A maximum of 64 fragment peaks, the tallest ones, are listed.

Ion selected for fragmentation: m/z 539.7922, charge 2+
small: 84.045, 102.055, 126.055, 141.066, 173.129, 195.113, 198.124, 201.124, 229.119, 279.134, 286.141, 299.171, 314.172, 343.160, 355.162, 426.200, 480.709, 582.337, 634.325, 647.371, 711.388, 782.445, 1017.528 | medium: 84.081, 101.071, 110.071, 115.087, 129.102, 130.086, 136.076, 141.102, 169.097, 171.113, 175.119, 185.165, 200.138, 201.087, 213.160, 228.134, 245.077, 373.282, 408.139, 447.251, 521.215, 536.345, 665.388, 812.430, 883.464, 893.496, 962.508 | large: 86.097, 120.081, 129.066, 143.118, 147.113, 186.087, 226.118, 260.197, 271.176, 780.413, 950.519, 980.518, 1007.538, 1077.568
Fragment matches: immonium L/I (86.10); y6 (780.41); int. GI-CO (143.12); a4 (271.18); b2 (129.07); y1 (147.11); y9 (1007.54); b3 (186.09); y8 (950.52); y2 (260.20); int. DEY (408.14); a2 (101.07); immonium Y (136.08); y5 (665.39); y1-H2O (129.10); int. GI (171.11); y4 (536.35); y3 (373.28); y1-NH3 (130.09); y7 (893.50); immonium K-NH3 (84.08); int. GGI (228.13); y7^2+ (447.25); int. DE (245.08); int. ID-CO (201.12); b4 (299.17); int. ID (229.12); y5-H2O (647.37); immonium E-H2O (84.05); int. GGID (343.16); immonium E (102.06); int. GID (286.14)
Ranking:
  AGGIDEYLLK, probability 99%
Elemental formula: C49H79N11O16
Backbone bonds with an ion: 9 of 9
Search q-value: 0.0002
Order taken from the database: none

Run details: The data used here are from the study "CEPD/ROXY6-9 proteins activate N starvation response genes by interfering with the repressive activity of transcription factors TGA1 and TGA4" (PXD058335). Sample from Arabidopsis thaliana. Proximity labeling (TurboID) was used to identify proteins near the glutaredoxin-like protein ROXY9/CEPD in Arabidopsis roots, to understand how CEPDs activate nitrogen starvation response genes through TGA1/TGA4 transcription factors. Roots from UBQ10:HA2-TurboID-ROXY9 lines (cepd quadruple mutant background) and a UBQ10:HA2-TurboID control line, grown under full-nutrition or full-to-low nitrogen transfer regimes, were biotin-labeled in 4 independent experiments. Roots labeled with 150 µM biotin for 1 h; streptavidin bead enrichment of biotinylated proteins, SDS-PAGE in-gel trypsin digest, C18 StageTip cleanup; nanoLC-MS/MS on Q Exactive HF, DDA top10 HCD. Conditions of this sample: strain: Col-0; material: root; treatment: biotin 150 µM, 1 h; extract: streptavidin pull-down of biotinylated proteins. Proteolysis was carried out with trypsin. Measured on Q Exactive HF. Fragments with a clear isotope pattern were recalculated as singly charged ions.